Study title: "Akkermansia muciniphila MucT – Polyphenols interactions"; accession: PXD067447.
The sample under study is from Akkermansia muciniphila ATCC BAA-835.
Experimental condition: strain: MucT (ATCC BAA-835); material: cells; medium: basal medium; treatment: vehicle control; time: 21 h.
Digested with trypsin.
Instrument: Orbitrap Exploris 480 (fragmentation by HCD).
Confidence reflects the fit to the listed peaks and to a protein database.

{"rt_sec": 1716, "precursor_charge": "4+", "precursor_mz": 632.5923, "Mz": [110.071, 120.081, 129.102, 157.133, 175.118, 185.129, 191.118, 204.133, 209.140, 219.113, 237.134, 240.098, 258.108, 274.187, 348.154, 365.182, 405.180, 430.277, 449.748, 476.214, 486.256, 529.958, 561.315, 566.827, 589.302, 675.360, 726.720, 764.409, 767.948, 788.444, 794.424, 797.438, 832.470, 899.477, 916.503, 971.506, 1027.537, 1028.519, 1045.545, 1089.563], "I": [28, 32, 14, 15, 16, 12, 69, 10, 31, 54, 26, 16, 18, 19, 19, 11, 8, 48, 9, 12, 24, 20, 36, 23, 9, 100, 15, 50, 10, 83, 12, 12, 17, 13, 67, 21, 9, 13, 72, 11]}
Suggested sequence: HVITQFVDSRPDDRIGIVGFAGK (confidence 0.90)
Elemental formula: C113H179N33O33; Matched intensity: 30%; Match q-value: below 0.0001; Organism: Akkermansia muciniphila; Measured neutral mass: 2526.340 Da
Fragment matches: 204.133 = y(2), 566.827 = y(11)(2+), 794.424 = y(15)(2+), 529.958 = y(15)(3+), 1089.563 = y(20)(2+), 726.720 = y(20)(3+), 764.409 = y(21)(3+), 797.438 = y(22)(3+), 237.134 = b(2), 1027.537 = b(9), 129.102 = y(1)-18, 561.315 = b(5)-18, 209.140 = a(2), 110.071 = immonium H, 120.081 = immonium F
Probably mixed in: AFEQLNMGVVR [z=2] - 175.118 = y(1), 219.113 = b(2), 274.187 = y(2), 348.154 = b(3), 430.277 = y(4), 476.214 = b(4), 675.360 = y(6), 788.444 = y(7), 916.503 = y(8), 1045.545 = y(9)